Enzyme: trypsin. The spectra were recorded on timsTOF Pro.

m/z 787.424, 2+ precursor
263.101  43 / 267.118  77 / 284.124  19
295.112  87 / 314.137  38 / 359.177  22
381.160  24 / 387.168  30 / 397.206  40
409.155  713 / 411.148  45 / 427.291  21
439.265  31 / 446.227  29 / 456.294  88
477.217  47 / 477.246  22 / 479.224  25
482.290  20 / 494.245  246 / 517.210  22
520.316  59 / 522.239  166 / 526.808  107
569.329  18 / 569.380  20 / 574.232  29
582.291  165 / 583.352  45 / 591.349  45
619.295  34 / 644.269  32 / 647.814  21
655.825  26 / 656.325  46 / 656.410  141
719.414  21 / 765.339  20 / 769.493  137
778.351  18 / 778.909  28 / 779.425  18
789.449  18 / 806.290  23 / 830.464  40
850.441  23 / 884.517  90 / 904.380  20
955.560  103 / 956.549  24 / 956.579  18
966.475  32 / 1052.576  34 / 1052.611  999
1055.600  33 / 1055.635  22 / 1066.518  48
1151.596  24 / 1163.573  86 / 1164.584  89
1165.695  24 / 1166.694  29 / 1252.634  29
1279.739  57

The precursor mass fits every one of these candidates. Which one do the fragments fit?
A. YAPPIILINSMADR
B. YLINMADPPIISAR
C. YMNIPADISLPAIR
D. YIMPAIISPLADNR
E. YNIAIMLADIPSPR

The peptide is YMNIPADISLPAIR (C). Matched b and y ion counts: 0 for A, 1 for B, 15 for C, 0 for D and 0 for E.

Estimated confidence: very strong
Fragment matches:
- 1052.611: y10
- 409.155: b3
- 494.245: a4
- 522.239: b4
- 656.410: y6
- 769.493: y7
- 526.808: y10++
- 955.560: y9
- 884.517: y8
- 456.294: y4
- 295.112: b2
- 267.118: a2
- 1279.739: y12
- 583.352: y11++
- 397.206: internal IPAD
- 619.295: b5
- 439.265: y4-NH3
- 1166.694: y11 M+1
- 778.909: parent-NH3++
- 1165.695: y11
- 381.160: a3
- 359.177: internal MNI
- 569.380: y5
- 284.124: internal PAD